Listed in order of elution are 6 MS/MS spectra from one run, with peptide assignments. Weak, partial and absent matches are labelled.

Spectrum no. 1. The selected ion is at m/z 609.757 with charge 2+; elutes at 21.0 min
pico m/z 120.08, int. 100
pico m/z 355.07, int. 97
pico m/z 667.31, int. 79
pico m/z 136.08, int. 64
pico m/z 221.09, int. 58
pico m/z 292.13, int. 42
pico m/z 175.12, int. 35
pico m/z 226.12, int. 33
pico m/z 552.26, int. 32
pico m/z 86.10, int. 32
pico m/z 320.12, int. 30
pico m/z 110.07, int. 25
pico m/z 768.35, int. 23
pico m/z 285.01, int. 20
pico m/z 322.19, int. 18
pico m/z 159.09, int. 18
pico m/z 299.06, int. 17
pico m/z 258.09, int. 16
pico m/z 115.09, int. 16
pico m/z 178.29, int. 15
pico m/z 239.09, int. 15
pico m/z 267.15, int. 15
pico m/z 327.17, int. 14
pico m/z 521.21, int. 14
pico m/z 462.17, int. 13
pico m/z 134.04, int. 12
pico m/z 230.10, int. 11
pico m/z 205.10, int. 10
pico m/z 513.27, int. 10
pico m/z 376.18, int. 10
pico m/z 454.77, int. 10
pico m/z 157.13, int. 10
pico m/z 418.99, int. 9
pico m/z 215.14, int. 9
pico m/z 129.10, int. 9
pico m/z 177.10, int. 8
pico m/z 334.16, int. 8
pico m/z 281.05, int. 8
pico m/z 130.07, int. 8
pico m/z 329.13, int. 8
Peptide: FGDMTSEEFR
Conf.: 0.90
Chemical formula: C52H75N13O19S; Backbone bonds with an ion: 5 of 9; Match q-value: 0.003; Source protein: Procathepsin L (CTSL, P07711); Residues: 80-89
Fragment assignments:
pico m/z 120.08, int. 100 <immonium F>
pico m/z 355.07, int. 97 <?>
pico m/z 667.31, int. 79 <?>
pico m/z 136.08, int. 64 <?>
pico m/z 221.09, int. 58 <?>
pico m/z 292.13, int. 42 <a3>
pico m/z 175.12, int. 35 <y1>
pico m/z 226.12, int. 33 <?>
pico m/z 552.26, int. 32 <?>
pico m/z 86.10, int. 32 <?>
pico m/z 320.12, int. 30 <b3>
pico m/z 110.07, int. 25 <?>
pico m/z 768.35, int. 23 <y6>
pico m/z 285.01, int. 20 <?>
pico m/z 322.19, int. 18 <y2>
pico m/z 159.09, int. 18 <?>
pico m/z 299.06, int. 17 <?>
pico m/z 258.09, int. 16 <?>
pico m/z 115.09, int. 16 <?>
pico m/z 178.29, int. 15 <?>
pico m/z 239.09, int. 15 <?>
pico m/z 267.15, int. 15 <?>
pico m/z 327.17, int. 14 <?>
pico m/z 521.21, int. 14 <?>
pico m/z 462.17, int. 13 <?>
pico m/z 134.04, int. 12 <?>
pico m/z 230.10, int. 11 <?>
pico m/z 205.10, int. 10 <b2>
pico m/z 513.27, int. 10 <?>
pico m/z 376.18, int. 10 <?>
pico m/z 454.77, int. 10 <?>
pico m/z 157.13, int. 10 <?>
pico m/z 418.99, int. 9 <?>
pico m/z 215.14, int. 9 <?>
pico m/z 129.10, int. 9 <?>
pico m/z 177.10, int. 8 <a2>
pico m/z 334.16, int. 8 <?>
pico m/z 281.05, int. 8 <?>
pico m/z 130.07, int. 8 <?>
pico m/z 329.13, int. 8 <?>

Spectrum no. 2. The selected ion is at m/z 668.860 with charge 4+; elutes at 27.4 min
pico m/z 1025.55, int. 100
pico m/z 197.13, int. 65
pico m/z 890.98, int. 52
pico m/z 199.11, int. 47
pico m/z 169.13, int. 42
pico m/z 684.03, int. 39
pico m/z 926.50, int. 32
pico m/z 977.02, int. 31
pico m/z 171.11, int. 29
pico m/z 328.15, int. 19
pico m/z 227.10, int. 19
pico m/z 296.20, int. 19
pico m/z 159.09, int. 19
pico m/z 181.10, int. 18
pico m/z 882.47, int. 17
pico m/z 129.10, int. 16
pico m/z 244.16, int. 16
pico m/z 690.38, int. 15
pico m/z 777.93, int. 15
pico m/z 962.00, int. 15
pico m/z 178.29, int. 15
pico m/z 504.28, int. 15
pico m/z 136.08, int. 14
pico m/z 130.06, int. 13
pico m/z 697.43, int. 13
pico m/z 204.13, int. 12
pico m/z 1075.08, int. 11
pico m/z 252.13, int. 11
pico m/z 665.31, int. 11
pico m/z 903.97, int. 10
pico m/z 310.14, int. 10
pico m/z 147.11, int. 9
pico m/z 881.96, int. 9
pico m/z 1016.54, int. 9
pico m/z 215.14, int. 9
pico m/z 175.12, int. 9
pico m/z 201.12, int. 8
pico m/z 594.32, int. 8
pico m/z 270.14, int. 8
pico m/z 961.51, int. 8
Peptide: TPEPVVPTAPELRPSTSTDRPVTPK
Conf.: 0.90
Chemical formula: C117H194N32O39; Backbone bonds with an ion: 11 of 24; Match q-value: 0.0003; Source protein: Mediator of DNA damage checkpoint protein 1 (MDC1, Q14676); Residues: 1280-1304
Fragment assignments:
pico m/z 1025.55, int. 100 <y19(2+)>
pico m/z 197.13, int. 65 <int(PV)>
pico m/z 890.98, int. 52 <y16(2+)>
pico m/z 199.11, int. 47 <b2>
pico m/z 169.13, int. 42 <int(PV-CO)>
pico m/z 684.03, int. 39 <y19(3+)>
pico m/z 926.50, int. 32 <y17(2+)>
pico m/z 977.02, int. 31 <y18(2+)>
pico m/z 171.11, int. 29 <a2>
pico m/z 328.15, int. 19 <b3>
pico m/z 227.10, int. 19 <int(PE)>
pico m/z 296.20, int. 19 <int(PVV)>
pico m/z 159.09, int. 19 <?>
pico m/z 181.10, int. 18 <b2-H2O>
pico m/z 882.47, int. 17 <y16-NH3(2+)>
pico m/z 129.10, int. 16 <y1-H2O>
pico m/z 244.16, int. 16 <y2>
pico m/z 690.38, int. 15 <?>
pico m/z 777.93, int. 15 <y14(2+)>
pico m/z 962.00, int. 15 <?>
pico m/z 178.29, int. 15 <?>
pico m/z 504.28, int. 15 <?>
pico m/z 136.08, int. 14 <?>
pico m/z 130.06, int. 13 <?>
pico m/z 697.43, int. 13 <y6>
pico m/z 204.13, int. 12 <?>
pico m/z 1075.08, int. 11 <y20(2+)>
pico m/z 252.13, int. 11 <int(PTA-H2O)>
pico m/z 665.31, int. 11 <?>
pico m/z 903.97, int. 10 <?>
pico m/z 310.14, int. 10 <b3-H2O>
pico m/z 147.11, int. 9 <y1>
pico m/z 881.96, int. 9 <?>
pico m/z 1016.54, int. 9 <y19-H2O(2+)>
pico m/z 215.14, int. 9 <?>
pico m/z 175.12, int. 9 <?>
pico m/z 201.12, int. 8 <int(VT)>
pico m/z 594.32, int. 8 <y16(3+)>
pico m/z 270.14, int. 8 <int(PTA)>
pico m/z 961.51, int. 8 <?>

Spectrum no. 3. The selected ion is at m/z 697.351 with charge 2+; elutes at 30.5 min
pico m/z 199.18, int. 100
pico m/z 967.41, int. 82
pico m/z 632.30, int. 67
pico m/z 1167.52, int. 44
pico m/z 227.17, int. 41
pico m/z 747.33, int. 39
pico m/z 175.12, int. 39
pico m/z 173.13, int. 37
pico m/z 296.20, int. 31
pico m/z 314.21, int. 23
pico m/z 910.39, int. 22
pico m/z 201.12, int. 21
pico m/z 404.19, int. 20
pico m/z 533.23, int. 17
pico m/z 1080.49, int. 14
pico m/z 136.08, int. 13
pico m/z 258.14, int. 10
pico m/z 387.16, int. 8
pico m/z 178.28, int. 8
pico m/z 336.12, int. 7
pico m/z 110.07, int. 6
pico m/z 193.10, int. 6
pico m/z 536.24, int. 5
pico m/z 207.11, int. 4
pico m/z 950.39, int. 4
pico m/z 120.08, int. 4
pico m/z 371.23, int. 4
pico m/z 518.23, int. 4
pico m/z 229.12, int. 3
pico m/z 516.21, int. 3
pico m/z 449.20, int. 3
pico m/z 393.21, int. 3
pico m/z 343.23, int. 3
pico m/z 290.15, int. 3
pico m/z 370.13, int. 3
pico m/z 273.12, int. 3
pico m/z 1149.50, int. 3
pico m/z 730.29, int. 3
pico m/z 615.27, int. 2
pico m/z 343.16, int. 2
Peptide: LISLGYDVENDR
Conf.: 0.99
Chemical formula: C60H96N16O22; Backbone bonds with an ion: 10 of 11; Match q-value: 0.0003; Source protein: Alpha-actinin-4 (ACTN4, O43707); Residues: 794-805
Fragment assignments:
pico m/z 199.18, int. 100 <a2>
pico m/z 967.41, int. 82 <y8>
pico m/z 632.30, int. 67 <y5>
pico m/z 1167.52, int. 44 <y10>
pico m/z 227.17, int. 41 <b2>
pico m/z 747.33, int. 39 <y6>
pico m/z 175.12, int. 39 <y1>
pico m/z 173.13, int. 37 <int(IS-CO)>
pico m/z 296.20, int. 31 <b3-H2O>
pico m/z 314.21, int. 23 <b3>
pico m/z 910.39, int. 22 <y7>
pico m/z 201.12, int. 21 <int(IS)>
pico m/z 404.19, int. 20 <y3>
pico m/z 533.23, int. 17 <y4>
pico m/z 1080.49, int. 14 <y9>
pico m/z 136.08, int. 13 <immonium Y>
pico m/z 258.14, int. 10 <int(SLG)>
pico m/z 387.16, int. 8 <y3-NH3>
pico m/z 178.28, int. 8 <?>
pico m/z 336.12, int. 7 <int(GYD)>
pico m/z 110.07, int. 6 <?>
pico m/z 193.10, int. 6 <?>
pico m/z 536.24, int. 5 <?>
pico m/z 207.11, int. 4 <?>
pico m/z 950.39, int. 4 <y8-NH3>
pico m/z 120.08, int. 4 <?>
pico m/z 371.23, int. 4 <int(ISLG)>
pico m/z 518.23, int. 4 <?>
pico m/z 229.12, int. 3 <int(VE)>
pico m/z 516.21, int. 3 <y4-NH3>
pico m/z 449.20, int. 3 <int(LGYD)>
pico m/z 393.21, int. 3 <?>
pico m/z 343.23, int. 3 <?>
pico m/z 290.15, int. 3 <y2>
pico m/z 370.13, int. 3 <?>
pico m/z 273.12, int. 3 <y2-NH3>
pico m/z 1149.50, int. 3 <?>
pico m/z 730.29, int. 3 <y6-NH3>
pico m/z 615.27, int. 2 <y5-NH3>
pico m/z 343.16, int. 2 <int(VEN)>

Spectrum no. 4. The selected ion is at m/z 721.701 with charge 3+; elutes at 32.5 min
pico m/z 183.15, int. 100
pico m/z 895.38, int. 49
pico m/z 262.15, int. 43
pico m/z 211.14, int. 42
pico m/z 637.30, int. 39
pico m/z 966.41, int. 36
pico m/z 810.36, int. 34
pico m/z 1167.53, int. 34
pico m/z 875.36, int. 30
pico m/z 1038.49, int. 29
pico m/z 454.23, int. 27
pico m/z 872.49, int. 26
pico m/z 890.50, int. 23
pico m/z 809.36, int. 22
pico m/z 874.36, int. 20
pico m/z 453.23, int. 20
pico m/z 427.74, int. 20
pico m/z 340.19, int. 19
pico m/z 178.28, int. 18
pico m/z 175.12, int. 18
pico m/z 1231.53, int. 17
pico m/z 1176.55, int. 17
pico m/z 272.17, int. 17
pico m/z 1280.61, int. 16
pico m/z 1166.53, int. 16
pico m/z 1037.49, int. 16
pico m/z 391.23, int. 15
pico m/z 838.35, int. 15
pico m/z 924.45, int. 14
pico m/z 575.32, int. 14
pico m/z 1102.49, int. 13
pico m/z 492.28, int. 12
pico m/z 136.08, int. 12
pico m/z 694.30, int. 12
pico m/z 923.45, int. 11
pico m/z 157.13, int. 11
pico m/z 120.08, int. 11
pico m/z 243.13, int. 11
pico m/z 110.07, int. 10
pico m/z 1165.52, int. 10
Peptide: LPAPP(+15.99)PVTTPPLAGGSSTEDSR
Conf.: 0.15
Also possible: LPAP(+15.99)PPVTTPPLAGGSSTEDSR (prob. 0.15); LPAPPP(+15.99)VTTPPLAGGSSTEDSR (prob. 0.05)
Fragment assignments under the best match:
pico m/z 183.15, int. 100 <a2>
pico m/z 895.38, int. 49 <y9>
pico m/z 262.15, int. 43 <y2>
pico m/z 211.14, int. 42 <b2>
pico m/z 637.30, int. 39 <y13(2+)>
pico m/z 966.41, int. 36 <y10>
pico m/z 810.36, int. 34 <?>
pico m/z 1167.53, int. 34 <?>
pico m/z 875.36, int. 30 <?>
pico m/z 1038.49, int. 29 <?>
pico m/z 454.23, int. 27 <?>
pico m/z 872.49, int. 26 <b9-H2O>
pico m/z 890.50, int. 23 <b9>
pico m/z 809.36, int. 22 <?>
pico m/z 874.36, int. 20 <?>
pico m/z 453.23, int. 20 <?>
pico m/z 427.74, int. 20 <?>
pico m/z 340.19, int. 19 <?>
pico m/z 178.28, int. 18 <?>
pico m/z 175.12, int. 18 <y1>
pico m/z 1231.53, int. 17 <?>
pico m/z 1176.55, int. 17 <y12>
pico m/z 272.17, int. 17 <?>
pico m/z 1280.61, int. 16 <?>
pico m/z 1166.53, int. 16 <?>
pico m/z 1037.49, int. 16 <?>
pico m/z 391.23, int. 15 <?>
pico m/z 838.35, int. 15 <y8>
pico m/z 924.45, int. 14 <?>
pico m/z 575.32, int. 14 <int(PAPP(+15.99)PV)>
pico m/z 1102.49, int. 13 <?>
pico m/z 492.28, int. 12 <b5>
pico m/z 136.08, int. 12 <?>
pico m/z 694.30, int. 12 <y6>
pico m/z 923.45, int. 11 <?>
pico m/z 157.13, int. 11 <?>
pico m/z 120.08, int. 11 <?>
pico m/z 243.13, int. 11 <?>
pico m/z 110.07, int. 10 <?>
pico m/z 1165.52, int. 10 <?>

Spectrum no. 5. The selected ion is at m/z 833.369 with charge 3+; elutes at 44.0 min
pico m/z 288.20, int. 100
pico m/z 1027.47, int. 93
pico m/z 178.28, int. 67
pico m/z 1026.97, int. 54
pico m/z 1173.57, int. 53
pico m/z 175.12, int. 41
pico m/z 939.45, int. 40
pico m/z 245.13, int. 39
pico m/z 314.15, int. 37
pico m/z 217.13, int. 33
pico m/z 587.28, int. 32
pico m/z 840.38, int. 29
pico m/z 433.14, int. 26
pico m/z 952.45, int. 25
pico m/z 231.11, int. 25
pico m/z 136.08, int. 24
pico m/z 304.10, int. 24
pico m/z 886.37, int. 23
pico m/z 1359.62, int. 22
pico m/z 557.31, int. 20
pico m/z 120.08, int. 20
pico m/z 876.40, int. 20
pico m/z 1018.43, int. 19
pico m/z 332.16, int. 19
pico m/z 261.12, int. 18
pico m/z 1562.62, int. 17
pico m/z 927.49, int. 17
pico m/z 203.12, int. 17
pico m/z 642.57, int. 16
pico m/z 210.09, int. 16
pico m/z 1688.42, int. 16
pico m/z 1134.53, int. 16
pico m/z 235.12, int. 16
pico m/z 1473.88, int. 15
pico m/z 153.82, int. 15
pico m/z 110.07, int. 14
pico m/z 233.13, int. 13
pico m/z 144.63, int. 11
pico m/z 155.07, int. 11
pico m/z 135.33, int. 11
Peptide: DGMEYPFIGEGEPHVD(-18.01)GEPGDLR
Conf.: 0.35
Fragment assignments:
pico m/z 288.20, int. 100 <y2>
pico m/z 1027.47, int. 93 <?>
pico m/z 178.28, int. 67 <?>
pico m/z 1026.97, int. 54 <?>
pico m/z 1173.57, int. 53 <y11>
pico m/z 175.12, int. 41 <y1>
pico m/z 939.45, int. 40 <y9>
pico m/z 245.13, int. 39 <?>
pico m/z 314.15, int. 37 <?>
pico m/z 217.13, int. 33 <?>
pico m/z 587.28, int. 32 <y11(2+)>
pico m/z 840.38, int. 29 <y8>
pico m/z 433.14, int. 26 <b4>
pico m/z 952.45, int. 25 <?>
pico m/z 231.11, int. 25 <?>
pico m/z 136.08, int. 24 <immonium Y>
pico m/z 304.10, int. 24 <b3>
pico m/z 886.37, int. 23 <?>
pico m/z 1359.62, int. 22 <y13>
pico m/z 557.31, int. 20 <y5>
pico m/z 120.08, int. 20 <immonium F>
pico m/z 876.40, int. 20 <?>
pico m/z 1018.43, int. 19 <?>
pico m/z 332.16, int. 19 <?>
pico m/z 261.12, int. 18 <?>
pico m/z 1562.62, int. 17 <?>
pico m/z 927.49, int. 17 <?>
pico m/z 203.12, int. 17 <?>
pico m/z 642.57, int. 16 <?>
pico m/z 210.09, int. 16 <?>
pico m/z 1688.42, int. 16 <?>
pico m/z 1134.53, int. 16 <?>
pico m/z 235.12, int. 16 <?>
pico m/z 1473.88, int. 15 <?>
pico m/z 153.82, int. 15 <?>
pico m/z 110.07, int. 14 <immonium H>
pico m/z 233.13, int. 13 <?>
pico m/z 144.63, int. 11 <?>
pico m/z 155.07, int. 11 <?>
pico m/z 135.33, int. 11 <?>

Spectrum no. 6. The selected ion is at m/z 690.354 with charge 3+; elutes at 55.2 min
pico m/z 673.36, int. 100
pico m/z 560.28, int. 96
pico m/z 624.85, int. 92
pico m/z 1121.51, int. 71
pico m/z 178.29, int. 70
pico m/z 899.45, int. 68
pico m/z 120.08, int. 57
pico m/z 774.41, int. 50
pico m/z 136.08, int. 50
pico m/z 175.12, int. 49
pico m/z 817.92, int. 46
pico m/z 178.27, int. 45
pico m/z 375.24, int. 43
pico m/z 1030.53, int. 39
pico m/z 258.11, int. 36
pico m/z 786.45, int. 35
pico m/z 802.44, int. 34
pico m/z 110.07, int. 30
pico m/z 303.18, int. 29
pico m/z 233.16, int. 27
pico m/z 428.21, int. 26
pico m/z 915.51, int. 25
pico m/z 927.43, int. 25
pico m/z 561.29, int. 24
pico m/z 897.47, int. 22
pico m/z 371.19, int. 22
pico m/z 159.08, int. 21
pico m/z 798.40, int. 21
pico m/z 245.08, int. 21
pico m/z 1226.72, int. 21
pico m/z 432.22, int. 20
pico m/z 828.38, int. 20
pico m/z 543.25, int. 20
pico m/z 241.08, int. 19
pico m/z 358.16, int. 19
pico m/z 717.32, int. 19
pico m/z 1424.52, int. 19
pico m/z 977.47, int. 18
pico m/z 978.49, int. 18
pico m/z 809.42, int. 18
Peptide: SALYSPSDPLTLLQADTVR plus a sodium ion in place of a proton (+21.982 Da), site not determined
Conf.: 0.90
Source protein: Sulfhydryl oxidase 1 (QSOX1, O00391); Residues: 33-51
Fragment assignments:
pico m/z 673.36, int. 100 <y12-H2O(2+)>
pico m/z 560.28, int. 96 <?>
pico m/z 624.85, int. 92 <?>
pico m/z 1121.51, int. 71 <?>
pico m/z 178.29, int. 70 <?>
pico m/z 899.45, int. 68 <y16(2+)>
pico m/z 120.08, int. 57 <?>
pico m/z 774.41, int. 50 <y14(2+)>
pico m/z 136.08, int. 50 <immonium Y>
pico m/z 175.12, int. 49 <y1>
pico m/z 817.92, int. 46 <y15(2+)>
pico m/z 178.27, int. 45 <?>
pico m/z 375.24, int. 43 <y3>
pico m/z 1030.53, int. 39 <?>
pico m/z 258.11, int. 36 <?>
pico m/z 786.45, int. 35 <?>
pico m/z 802.44, int. 34 <y7>
pico m/z 110.07, int. 30 <?>
pico m/z 303.18, int. 29 <?>
pico m/z 233.16, int. 27 <?>
pico m/z 428.21, int. 26 <?>
pico m/z 915.51, int. 25 <?>
pico m/z 927.43, int. 25 <?>
pico m/z 561.29, int. 24 <?>
pico m/z 897.47, int. 22 <?>
pico m/z 371.19, int. 22 <?>
pico m/z 159.08, int. 21 <b2>
pico m/z 798.40, int. 21 <?>
pico m/z 245.08, int. 21 <?>
pico m/z 1226.72, int. 21 <y11>
pico m/z 432.22, int. 20 <?>
pico m/z 828.38, int. 20 <?>
pico m/z 543.25, int. 20 <?>
pico m/z 241.08, int. 19 <?>
pico m/z 358.16, int. 19 <?>
pico m/z 717.32, int. 19 <?>
pico m/z 1424.52, int. 19 <?>
pico m/z 977.47, int. 18 <?>
pico m/z 978.49, int. 18 <?>
pico m/z 809.42, int. 18 <?>

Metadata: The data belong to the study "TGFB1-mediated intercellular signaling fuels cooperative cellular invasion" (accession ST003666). The material is from Homo sapiens. The sample: material: conditioned medium; strain: follower subpopulation. Digest: trypsin. Spectra were acquired by HCD fragmentation; the instrument was Thermo Orbitrap Fusion Lumos Tribrid.